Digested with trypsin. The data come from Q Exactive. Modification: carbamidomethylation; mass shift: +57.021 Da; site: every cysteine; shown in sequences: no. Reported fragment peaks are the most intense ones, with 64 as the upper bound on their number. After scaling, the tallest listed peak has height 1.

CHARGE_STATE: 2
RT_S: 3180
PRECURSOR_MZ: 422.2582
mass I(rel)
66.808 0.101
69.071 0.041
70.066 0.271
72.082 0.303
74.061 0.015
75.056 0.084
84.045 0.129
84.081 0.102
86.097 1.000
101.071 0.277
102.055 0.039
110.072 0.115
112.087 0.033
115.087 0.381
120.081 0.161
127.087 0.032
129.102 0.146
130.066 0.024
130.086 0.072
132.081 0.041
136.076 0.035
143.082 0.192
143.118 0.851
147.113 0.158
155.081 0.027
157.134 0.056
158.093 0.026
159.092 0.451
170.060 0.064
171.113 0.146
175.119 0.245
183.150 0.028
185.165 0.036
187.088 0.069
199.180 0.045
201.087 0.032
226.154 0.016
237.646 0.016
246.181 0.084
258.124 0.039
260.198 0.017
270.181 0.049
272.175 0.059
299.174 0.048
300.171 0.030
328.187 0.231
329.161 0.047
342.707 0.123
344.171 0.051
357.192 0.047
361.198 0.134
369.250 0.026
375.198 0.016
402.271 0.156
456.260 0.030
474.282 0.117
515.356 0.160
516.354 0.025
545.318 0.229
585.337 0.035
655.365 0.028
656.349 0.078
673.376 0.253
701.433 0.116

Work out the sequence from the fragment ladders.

Given a precursor m/z of 422.2582 and a charge of 2+, the neutral mass equals 842.502 Da.

The y ions, taken from the C-terminus, build up from water plus a proton (19.018):
y1 147.113: +128.095 = K
y2 246.181: +99.068 = V
y 402.271: +156.090 = tentatively R, or G + V, order unknown
y 515.356: +113.085 = L/I
y 701.433: +186.077 = W
Final y -> MH+: 142.08 = maybe A + A

b fragments, read from the N-terminus, starting with one proton (1.007):
b2 143.082: +142.075 = maybe A + A
b3 329.161: +186.079 = W

The steps fix [gap 142.075]WL[gap 156.090]VK, where a mass stands for residues that they leave open. Read L as L or I.

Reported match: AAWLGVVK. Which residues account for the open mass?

The gap of 142.075 is AA, calculated 142.074.
The gap of 156.090 is GV, calculated 156.090.
Its calculated mass is 842.501 Da, and the precursor gives 842.502.

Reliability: very high
Marked peaks: 72.082 imm. V; 84.081 imm. K-NH3; 86.097 imm. L/I; 115.087 a2; 129.102 y1-H2O; 130.086 y1-NH3; 143.082 b2; 143.118 int(LG-CO); 147.113 y1; 159.092 imm. W; 171.113 int(LG); 246.181 y2; 258.124 int(AW); 270.181 int(LGV); 272.175 int(WL-CO); 300.171 int(WL); 329.161 b3; 342.707 y6-NH3^2; 357.192 int(WLG); 369.250 int(LGVV); 402.271 y4; 456.260 int(WLGV); 515.356 y5; 701.433 y6